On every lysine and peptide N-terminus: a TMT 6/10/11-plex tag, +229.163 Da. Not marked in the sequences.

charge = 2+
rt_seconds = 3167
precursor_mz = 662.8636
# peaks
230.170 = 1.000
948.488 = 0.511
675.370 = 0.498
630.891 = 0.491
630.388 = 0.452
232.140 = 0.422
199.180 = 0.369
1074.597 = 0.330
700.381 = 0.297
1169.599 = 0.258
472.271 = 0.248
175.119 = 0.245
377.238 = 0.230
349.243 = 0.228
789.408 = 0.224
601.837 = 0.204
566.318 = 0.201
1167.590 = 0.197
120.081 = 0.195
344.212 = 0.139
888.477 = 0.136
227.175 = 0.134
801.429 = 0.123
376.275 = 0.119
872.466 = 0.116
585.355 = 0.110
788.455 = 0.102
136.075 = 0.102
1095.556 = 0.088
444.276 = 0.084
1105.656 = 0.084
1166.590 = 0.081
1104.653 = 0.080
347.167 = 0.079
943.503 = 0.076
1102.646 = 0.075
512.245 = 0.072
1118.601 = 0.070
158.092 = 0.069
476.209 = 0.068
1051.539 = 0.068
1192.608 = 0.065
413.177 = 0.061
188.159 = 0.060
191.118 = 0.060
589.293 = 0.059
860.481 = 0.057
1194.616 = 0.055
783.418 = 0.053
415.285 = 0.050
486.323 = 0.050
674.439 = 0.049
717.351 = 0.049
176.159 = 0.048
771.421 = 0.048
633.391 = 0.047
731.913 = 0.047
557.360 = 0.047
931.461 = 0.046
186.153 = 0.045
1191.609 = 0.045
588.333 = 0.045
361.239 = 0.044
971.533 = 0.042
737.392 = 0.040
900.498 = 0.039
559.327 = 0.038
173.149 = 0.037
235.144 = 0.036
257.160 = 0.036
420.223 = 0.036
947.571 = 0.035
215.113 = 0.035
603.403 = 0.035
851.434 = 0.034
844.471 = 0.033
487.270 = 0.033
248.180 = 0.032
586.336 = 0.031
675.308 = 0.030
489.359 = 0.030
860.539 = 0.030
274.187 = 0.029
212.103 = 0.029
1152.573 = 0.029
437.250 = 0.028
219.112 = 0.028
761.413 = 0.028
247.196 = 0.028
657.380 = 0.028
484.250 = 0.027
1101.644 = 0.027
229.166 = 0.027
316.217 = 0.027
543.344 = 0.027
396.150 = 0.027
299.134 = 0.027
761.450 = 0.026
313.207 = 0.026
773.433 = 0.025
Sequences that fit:
1. FPNSNVYVR (prob. 0.99)
Modifications: only the fixed ones
Chemical formula: C58[13C]4H94N15[15N]O16
Theoretical neutral mass: 1323.7138 Da
Precursor mass error: -0.9 ppm
Cleavages seen: 8 of 8
Source protein: RE74917p (tobi, Q9VBR6)
Residues the ladder does not order: none
Annotated peaks: 175.12 y1, 274.19 y2, 437.25 y3, 737.39 y6, 851.43 y7, 948.49 y8, 377.24 b1, 588.33 b3, 675.37 b4, 789.41 b5, 888.48 b6, 1051.54 b7, 158.09 y1-17, 257.16 y2-17, 420.22 y3-17, 931.46 y8-17, 349.24 a1, 761.41 a5, 860.48 a6, 299.13 int(PNS), 413.18 int(PNSN), 512.25 int(PNSNV), 675.31 int(PNSNVY), 120.08 F immonium, 136.08 Y immonium, 230.17 intact tag

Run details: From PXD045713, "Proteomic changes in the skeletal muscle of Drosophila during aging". Taxon: Drosophila melanogaster. Sample details: run type: fraction series; strain: w1118; material: thorax (skeletal muscle), male; mixed conditions: age 1 week and 8 weeks; fraction: 3. Cleavage enzyme: trypsin. Fragmentation was carried out by HCD, with Orbitrap Fusion as the instrument.